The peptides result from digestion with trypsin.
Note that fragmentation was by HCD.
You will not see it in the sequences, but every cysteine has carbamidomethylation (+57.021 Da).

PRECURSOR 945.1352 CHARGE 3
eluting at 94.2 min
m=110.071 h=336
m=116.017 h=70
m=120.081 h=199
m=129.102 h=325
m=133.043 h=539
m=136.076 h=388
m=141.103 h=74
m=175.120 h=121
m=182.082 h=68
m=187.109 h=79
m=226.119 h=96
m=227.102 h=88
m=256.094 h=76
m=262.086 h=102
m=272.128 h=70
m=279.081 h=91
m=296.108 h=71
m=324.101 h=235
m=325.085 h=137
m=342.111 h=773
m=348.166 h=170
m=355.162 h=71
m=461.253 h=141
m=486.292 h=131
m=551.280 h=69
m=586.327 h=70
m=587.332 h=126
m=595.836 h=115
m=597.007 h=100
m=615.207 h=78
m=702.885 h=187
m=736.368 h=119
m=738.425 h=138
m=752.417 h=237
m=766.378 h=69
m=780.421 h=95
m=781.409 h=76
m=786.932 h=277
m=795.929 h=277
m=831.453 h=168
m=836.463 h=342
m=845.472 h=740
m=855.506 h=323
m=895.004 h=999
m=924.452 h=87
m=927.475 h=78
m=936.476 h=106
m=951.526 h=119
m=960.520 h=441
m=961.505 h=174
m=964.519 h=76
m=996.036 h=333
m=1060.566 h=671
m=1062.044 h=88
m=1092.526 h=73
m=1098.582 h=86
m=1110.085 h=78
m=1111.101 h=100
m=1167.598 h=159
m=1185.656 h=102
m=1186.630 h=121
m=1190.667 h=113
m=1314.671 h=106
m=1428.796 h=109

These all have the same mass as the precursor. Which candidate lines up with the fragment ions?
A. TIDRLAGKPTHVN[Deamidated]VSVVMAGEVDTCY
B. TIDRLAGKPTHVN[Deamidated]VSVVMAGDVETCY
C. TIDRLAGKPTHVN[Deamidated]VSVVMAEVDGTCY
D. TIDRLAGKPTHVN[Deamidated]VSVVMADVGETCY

Candidate C: TIDRLAGKPTHVN[Deamidated]VSVVMAEVDGTCY.

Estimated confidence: fairly high, 95%
Fragment annotation:
110.071 imm. H
133.043 imm. C(cam)
136.076 imm. Y
182.082 y1
187.109 int(VS)
262.086 int(TC)
324.101 y2-18
342.111 y2
587.332 b11-17(2+)
595.836 b11(2+)
615.207 y5
702.885 b13(2+)
752.417 b14(2+)
786.932 b15-18(2+)
795.929 b15(2+)
836.463 b16-18(2+)
845.472 b16(2+)
855.506 b8
895.004 b17(2+)
951.526 b18-18(2+)
960.520 b18(2+)
996.036 b19(2+)
1060.566 b20(2+)
1110.085 b21(2+)
1167.598 b22(2+)
1190.667 b11